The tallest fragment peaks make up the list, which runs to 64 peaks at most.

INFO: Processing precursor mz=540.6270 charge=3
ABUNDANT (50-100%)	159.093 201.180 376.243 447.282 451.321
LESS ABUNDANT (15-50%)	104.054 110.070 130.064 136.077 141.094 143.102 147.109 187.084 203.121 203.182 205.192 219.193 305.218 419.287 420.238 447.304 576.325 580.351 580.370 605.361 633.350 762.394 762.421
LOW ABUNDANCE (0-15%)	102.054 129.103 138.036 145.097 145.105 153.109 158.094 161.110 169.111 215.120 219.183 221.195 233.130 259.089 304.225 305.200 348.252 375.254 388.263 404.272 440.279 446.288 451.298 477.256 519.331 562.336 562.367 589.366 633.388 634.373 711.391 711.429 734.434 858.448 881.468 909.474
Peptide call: (+304.21)-AAWEFMEK(+304.21)
Match confidence: 98%
PTMs: an iTRAQ 8-plex tag on the N-terminus and an iTRAQ 8-plex tag on K8
Calculated mass: 1618.8639 Da
Backbone bonds with an ion: 6 of 7
Neutral mass: 1618.859 Da
Matched peaks: {"451.32": "y1 +K(+304.21)", "580.37": "y2 +E", "711.39": "y3 +M", "376.24": "b1 +(+304.21)-A", "447.28": "b2 +A", "762.42": "b4 +WE", "909.47": "b5 +F", "348.25": "a1", "419.29": "a2", "605.36": "a3", "102.05": "imm. E", "104.05": "imm. M", "159.09": "imm. W"}

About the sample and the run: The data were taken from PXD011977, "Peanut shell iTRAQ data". Material from Arachis hypogaea was analysed. Recorded for this sample: run type: fraction series; material: shell; extract: high-pH reversed-phase peptide fraction; itraq channels: mixed treatment conditions. The enzyme used for digestion was trypsin. Data were collected on TripleTOF 5600.